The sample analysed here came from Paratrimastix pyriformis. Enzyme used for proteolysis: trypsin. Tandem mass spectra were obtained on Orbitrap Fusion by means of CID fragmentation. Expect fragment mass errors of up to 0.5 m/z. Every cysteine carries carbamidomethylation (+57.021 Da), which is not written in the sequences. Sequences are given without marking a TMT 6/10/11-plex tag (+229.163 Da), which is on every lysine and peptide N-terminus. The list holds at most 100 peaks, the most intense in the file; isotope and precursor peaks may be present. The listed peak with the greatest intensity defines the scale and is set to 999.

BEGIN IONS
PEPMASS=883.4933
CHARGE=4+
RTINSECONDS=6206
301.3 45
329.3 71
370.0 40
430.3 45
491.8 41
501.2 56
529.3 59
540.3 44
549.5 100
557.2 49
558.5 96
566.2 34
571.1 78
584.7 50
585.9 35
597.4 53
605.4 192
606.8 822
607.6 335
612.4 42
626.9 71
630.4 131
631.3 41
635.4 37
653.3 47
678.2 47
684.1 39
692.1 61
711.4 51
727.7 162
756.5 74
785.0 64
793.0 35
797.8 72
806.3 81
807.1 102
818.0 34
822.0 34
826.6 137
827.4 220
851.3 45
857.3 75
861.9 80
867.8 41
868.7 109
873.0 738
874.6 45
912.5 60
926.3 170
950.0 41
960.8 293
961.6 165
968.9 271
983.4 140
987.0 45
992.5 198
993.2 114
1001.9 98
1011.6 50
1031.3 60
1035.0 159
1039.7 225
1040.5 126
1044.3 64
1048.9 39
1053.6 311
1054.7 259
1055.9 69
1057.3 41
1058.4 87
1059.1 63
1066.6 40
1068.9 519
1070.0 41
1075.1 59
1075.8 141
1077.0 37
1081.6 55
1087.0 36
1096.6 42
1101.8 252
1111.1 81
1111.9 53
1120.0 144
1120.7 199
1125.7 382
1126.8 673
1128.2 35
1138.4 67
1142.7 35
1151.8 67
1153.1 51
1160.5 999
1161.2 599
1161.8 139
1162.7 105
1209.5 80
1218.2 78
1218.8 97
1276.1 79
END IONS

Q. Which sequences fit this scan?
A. VTVTPVRDDGLAGTPAALQTERPVTAGAPTLAR [secure, 99%]

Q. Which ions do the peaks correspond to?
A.
m/z 1160.5: y(24)++
m/z 606.8: b(9)++
m/z 1053.6: y(11)
m/z 960.8: y(19)++
m/z 968.9: b(27)+++
m/z 1054.7: y(11) isotope
m/z 1039.7: y(21)++
m/z 992.5: b(28)+++
m/z 605.4: y(12)++
m/z 926.3: b(17)++
m/z 727.7: b(12)++ or b(5)
m/z 1035.0: y(31)+++
m/z 1120.0: b(32)+++
m/z 1161.8: b(21)++
m/z 826.6: b(6)
m/z 630.4: b(4)
m/z 549.5: b(8)++
m/z 1001.9: y(30)+++ or y(20)-H2O++
m/z 1058.4: b(30)+++
m/z 756.5: y(8)
m/z 329.3: b(1)
m/z 529.3: b(3)
m/z 1075.1: y(22)++
m/z 430.3: b(2)
m/z 301.3: a(1)
m/z 612.4: b(4)-H2O
m/z 631.3: b(4) isotope

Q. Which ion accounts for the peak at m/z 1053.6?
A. That peak, m/z 1053.6, is y(11): the last 11 residues (PVTAGAPTLAR), charge 1+.